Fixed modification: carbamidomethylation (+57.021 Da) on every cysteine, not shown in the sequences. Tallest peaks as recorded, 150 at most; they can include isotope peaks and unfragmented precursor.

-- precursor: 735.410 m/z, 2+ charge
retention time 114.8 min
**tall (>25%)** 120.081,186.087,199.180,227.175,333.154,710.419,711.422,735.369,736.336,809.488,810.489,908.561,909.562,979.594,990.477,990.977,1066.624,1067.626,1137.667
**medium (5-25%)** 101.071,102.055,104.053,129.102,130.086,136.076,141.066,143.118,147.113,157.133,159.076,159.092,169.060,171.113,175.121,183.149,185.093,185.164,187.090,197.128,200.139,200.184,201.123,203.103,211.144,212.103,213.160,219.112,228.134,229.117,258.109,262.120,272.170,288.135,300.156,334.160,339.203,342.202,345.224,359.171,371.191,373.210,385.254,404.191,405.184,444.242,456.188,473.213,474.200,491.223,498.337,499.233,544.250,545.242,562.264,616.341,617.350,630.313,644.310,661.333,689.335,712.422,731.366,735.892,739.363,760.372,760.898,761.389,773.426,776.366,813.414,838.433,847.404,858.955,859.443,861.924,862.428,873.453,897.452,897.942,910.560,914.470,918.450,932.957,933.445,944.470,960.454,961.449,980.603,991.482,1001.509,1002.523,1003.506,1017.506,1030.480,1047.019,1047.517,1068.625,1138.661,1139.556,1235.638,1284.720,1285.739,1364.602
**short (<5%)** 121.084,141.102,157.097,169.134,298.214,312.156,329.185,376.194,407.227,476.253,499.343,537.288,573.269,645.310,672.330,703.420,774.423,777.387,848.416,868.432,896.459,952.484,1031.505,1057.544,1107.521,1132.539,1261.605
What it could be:
#1 ANFASAVVPDLLPR - confident, 99%
Modifications: none
Chemical formula: C67H108N18O19
Share of listed intensity explained: 52%
Cleavages seen: 11 of 13
Residues whose order the peaks leave open: A1-N2, P9-D10
Annotation: 120.081 imm(F) | 121.084 imm(F) 13C | 141.066 int(AS-H2O) | 143.118 int(AV-CO) | 159.076 int(AS) | 169.060 b_2-NH3 | 169.134 int(VP-CO) | 171.113 int(AV) | 175.121 y_1 | 183.149 int(LP-CO) | 186.087 b_2 | 187.090 b_2 13C | 197.128 int(VP) | 199.180 int(LL-CO) | 200.184 int(LL-CO) 13C | 201.123 int(DL-CO) | 211.144 int(LP) | 219.112 int(FA) | 227.175 int(LL) | 229.117 int(DL) | 262.120 int(NF) | 272.170 y_2 | 312.156 int(VPD) | 333.154 b_3 | 334.160 b_3 13C | 342.202 int(DLL) | 385.254 y_3 | 404.191 b_4 | 473.213 b_5-H2O | 474.200 b_5-NH3 | 491.223 b_5 | 498.337 y_4 | 499.343 y_4 13C | 544.250 b_6-H2O | 545.242 b_6-NH3 | 562.264 b_6 | 644.310 b_7-NH3 | 645.310 b_7-NH3 13C | 661.333 b_7 | 710.419 y_6 | 711.422 y_6 13C | 712.422 y_6 13C2 | 809.488 y_7 | 810.489 y_7 13C | 908.561 y_8 | 909.562 y_8 13C | 910.560 y_8 13C2 | 979.594 y_9 | 980.603 y_9 13C | 1066.624 y_10 | 1067.626 y_10 13C | 1068.625 y_10 13C2 | 1137.667 y_11 | 1138.661 y_11 13C | 1284.720 y_12

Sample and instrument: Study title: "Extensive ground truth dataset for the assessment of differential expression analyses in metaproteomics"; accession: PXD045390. Proteolytic enzyme: trypsin. Mass spectrometer Orbitrap Exploris 480, fragmentation HCD.